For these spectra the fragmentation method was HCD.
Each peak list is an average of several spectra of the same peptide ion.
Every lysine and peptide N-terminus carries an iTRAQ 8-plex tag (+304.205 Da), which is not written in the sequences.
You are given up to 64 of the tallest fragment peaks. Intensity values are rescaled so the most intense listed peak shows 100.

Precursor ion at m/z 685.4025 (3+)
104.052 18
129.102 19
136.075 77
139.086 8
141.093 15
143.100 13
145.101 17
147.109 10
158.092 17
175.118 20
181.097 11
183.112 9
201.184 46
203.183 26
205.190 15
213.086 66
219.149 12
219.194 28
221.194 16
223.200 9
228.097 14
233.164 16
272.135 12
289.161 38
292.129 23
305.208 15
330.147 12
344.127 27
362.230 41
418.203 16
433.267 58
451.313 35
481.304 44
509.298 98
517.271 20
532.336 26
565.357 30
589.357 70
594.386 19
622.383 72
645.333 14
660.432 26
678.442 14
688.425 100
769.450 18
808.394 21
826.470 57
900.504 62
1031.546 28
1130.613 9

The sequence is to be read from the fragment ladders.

The precursor appears at m/z 685.4025 with charge 3+; its neutral mass is 2053.186 Da.

With water plus a proton (19.018) as the starting point, the y ladder from the C-terminus reads:
y1 451.313: +432.295 = K(+304.21)
y2 565.357: +114.044 = N
y3 678.442: +113.085 = L/I
Gap from the last y ion to MH+: 1375.75 = residues left unassigned

b ions: N-terminus first, starting mass one proton (1.007):
b1 433.267: +432.260 = Q with the terminal +304.21
b2 532.336: +99.069 = V
b3 589.357: +57.021 = G
b4 688.425: +99.068 = V
b6 900.504: +212.079 = a gap (could be D + P, in either order)
b7 1031.546: +131.042 = M
b8 1130.613: +99.067 = V

From b 1130.613, y 678.442 and the neutral mass: 246.15 = a gap (could be F + V, in either order)

What the steps support is QVGV(212.079 Da)MV(246.15 Da)LNK; they leave the rest open. L = Leu or Ile.

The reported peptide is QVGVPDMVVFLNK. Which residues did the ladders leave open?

PD accounts for the 212.079 gap (calc. 212.080).
VF accounts for the 246.15 gap (calc. 246.137).
Whole peptide: calculated 2053.186 Da, measured 2053.186.

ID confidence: 99%
Assigned peaks:
immonium M 104.052
cleaved tag 305.208
PDM internal 344.127
b1 433.267
y1 451.313
b2 532.336
y2 565.357
b3 589.357
y3-18 660.432
y3 678.442
b4 688.425
b6 900.504
b7 1031.546
b8 1130.613